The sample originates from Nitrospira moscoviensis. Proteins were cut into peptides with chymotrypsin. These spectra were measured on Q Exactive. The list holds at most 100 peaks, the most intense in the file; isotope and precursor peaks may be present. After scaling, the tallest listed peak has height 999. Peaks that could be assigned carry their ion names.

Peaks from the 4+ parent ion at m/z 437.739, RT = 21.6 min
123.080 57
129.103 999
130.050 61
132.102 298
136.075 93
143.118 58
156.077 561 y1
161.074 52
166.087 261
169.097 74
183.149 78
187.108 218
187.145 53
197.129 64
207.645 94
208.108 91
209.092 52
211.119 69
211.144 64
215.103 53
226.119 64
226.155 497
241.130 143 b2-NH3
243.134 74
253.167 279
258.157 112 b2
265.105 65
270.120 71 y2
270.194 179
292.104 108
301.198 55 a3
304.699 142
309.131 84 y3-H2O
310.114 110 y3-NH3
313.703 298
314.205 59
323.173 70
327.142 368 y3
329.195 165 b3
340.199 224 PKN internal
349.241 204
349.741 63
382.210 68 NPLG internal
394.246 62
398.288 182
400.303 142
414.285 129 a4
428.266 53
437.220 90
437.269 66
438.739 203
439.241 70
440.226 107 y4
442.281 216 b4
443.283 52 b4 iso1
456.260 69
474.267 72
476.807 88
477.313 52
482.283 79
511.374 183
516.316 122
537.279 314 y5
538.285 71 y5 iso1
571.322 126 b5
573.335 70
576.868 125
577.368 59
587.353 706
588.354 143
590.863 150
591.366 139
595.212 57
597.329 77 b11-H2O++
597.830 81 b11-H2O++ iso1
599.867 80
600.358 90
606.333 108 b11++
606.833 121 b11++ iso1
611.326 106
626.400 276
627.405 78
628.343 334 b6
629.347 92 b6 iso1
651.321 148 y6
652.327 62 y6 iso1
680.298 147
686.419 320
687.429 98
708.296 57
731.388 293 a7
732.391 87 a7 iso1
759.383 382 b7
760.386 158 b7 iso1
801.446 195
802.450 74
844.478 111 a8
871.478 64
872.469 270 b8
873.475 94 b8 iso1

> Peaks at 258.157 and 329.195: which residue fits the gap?
Here the gap is 71.038, a match for alanine (A) with its residue mass of 71.037.

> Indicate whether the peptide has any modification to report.
No, there is none to report.

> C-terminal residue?
Histidine (H)

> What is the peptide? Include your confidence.
1) TRAIEGMLPKNPLGNH, very strong, 99%

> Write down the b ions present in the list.
b2, b3, b4, b5, b6, b7, b8 and b11.

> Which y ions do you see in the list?
y1, y2, y3, y4, y5 and y6.

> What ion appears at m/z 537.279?
m/z 537.279 is due to y5, that is, the last 5 residues (PLGNH), charge 1+.

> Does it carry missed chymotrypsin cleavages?
1 (after L13).